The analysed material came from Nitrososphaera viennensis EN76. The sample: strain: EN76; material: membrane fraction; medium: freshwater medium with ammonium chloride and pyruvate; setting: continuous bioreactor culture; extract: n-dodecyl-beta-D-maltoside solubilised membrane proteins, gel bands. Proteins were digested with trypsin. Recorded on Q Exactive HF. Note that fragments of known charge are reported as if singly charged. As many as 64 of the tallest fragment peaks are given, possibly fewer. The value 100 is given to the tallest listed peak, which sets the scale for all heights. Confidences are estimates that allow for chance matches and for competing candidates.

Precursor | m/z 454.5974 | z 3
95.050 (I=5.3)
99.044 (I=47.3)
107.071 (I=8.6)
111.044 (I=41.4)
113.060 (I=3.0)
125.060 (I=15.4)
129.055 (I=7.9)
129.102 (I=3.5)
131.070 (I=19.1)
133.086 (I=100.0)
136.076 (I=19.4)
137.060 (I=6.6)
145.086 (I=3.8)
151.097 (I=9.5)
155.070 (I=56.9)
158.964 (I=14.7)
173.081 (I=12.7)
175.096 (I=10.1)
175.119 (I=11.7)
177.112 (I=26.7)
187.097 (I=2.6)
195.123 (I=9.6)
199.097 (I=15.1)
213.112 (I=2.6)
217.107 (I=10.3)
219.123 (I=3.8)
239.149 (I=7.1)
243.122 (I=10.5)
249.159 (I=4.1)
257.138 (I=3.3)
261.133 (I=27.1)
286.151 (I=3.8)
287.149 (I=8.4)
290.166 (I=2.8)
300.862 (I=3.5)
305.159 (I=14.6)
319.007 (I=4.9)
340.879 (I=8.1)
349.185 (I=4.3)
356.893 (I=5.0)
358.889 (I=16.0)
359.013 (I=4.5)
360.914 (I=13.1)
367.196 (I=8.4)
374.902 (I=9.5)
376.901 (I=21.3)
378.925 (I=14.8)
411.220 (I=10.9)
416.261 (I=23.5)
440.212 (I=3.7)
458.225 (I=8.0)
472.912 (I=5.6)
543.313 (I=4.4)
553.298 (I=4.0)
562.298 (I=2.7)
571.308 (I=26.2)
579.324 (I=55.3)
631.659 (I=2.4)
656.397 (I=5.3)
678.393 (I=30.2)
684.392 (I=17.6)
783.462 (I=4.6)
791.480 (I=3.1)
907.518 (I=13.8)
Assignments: 175.119 = y(1) +R; 416.261 = y(3) +LQ; 579.324 = y(4) +Y; 290.166 = y(4)++; 678.393 = y(5) +V; 791.480 = y(6) +L; 458.225 = b(4); 571.308 = b(5) +I; 684.392 = b(6) +L; 783.462 = b(7) +V; 286.151 = y(2)-NH3; 562.298 = y(4)-NH3; 440.212 = b(4)-H2O; 553.298 = b(5)-H2O; 543.313 = a(5); 656.397 = a(6); 136.076 = imm. Y
Putative peptide: KVDDILVYLQR (high)
PTMs: none
Chemical formula: C62H104N16O18
Theoretical neutral mass: 1360.7715 Da
Precursor error: -0.8 ppm
Bonds covered: 6 of 10
Organism: Nitrososphaera viennensis
Measured neutral mass: 1360.770 Da
Stretches of unproven order: K1-D4, L9-Q10